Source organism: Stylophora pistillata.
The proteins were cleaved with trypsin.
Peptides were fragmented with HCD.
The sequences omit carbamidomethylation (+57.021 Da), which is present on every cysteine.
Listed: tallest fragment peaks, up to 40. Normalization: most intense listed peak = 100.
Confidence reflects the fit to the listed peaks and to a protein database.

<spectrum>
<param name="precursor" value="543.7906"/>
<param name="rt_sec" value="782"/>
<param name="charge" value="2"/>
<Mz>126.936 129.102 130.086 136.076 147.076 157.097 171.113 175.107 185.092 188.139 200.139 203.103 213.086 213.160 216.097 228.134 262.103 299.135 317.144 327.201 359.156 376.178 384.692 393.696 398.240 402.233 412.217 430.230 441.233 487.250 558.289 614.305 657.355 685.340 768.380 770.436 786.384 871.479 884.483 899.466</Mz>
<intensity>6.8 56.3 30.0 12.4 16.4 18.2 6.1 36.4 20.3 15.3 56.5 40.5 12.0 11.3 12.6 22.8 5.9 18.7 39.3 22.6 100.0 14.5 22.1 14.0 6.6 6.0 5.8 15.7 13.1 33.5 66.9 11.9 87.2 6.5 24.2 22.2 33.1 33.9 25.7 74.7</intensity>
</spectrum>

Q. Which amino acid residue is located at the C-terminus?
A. K, lysine.

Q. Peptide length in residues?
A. It has 9 residues.

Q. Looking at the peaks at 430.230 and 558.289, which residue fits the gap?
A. Delta = 128.059; match: glutamine (Q) (residue mass 128.059).

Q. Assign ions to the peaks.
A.
| m/z | ion |
|---|---|
| 129.102 | y1-H2O |
| 130.086 | y1-NH3 |
| 299.135 | b2-H2O |
| 317.144 | b2 |
| 402.233 | a3 |
| 412.217 | b3-H2O |
| 430.230 | b3 |
| 558.289 | b4 |
| 657.355 | b5 |
| 770.436 | y7 |

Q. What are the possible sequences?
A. CRIQVDPAK [highly likely, 90%]